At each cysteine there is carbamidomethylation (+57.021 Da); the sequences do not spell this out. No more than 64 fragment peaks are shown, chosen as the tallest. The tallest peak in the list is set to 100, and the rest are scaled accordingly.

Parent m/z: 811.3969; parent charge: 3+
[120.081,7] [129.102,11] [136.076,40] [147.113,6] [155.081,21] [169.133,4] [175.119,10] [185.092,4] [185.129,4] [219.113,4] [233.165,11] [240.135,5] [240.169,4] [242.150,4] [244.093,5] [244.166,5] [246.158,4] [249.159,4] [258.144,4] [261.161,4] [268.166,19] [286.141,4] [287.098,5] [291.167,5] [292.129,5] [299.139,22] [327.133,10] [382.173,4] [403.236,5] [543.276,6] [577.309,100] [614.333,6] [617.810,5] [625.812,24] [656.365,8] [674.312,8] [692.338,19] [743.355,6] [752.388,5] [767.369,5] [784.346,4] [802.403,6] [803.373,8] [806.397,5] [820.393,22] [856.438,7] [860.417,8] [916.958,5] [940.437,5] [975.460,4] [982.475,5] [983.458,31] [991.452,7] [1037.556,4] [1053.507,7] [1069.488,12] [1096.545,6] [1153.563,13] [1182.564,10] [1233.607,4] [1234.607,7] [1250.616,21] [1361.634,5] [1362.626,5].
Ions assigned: 175.119 = y1+, 246.158 = y2+, 577.309 = y5+, 692.338 = y6+, 820.393 = y7+, 983.458 = y8+, 1096.545 = y9+, 1153.563 = y10+, 1250.616 = y11+, 625.812 = y11++, 327.133 = b2+, 784.346 = b6+, 940.437 = b8+, 1069.488 = b9+, 1182.564 = b10+, 803.373 = y7-NH3+, 299.139 = a2+, 155.081 = int PG, 240.135 = int EK-H2O, 244.093 = int QD, 258.144 = int EK, 268.166 = int LPG, 286.141 = int EGV, 292.129 = int YQ, 674.312 = int PGLYQD, 136.076 = immonium Y
Sequence: YYAEKEGVELPGLYQDPAYAR
Probability: 99%
Mods: none; Intensity explained: 67%; Backbone bonds with an ion: 13 of 20; Measured neutral mass: 2431.169 Da; Order taken from the database: A3-E6, G7-V8, P17-Y19

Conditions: Taxonomy: Dreissena rostriformis bugensis. Proteolysis: trypsin. Measurements were performed with Q Exactive HF-X as the instrument.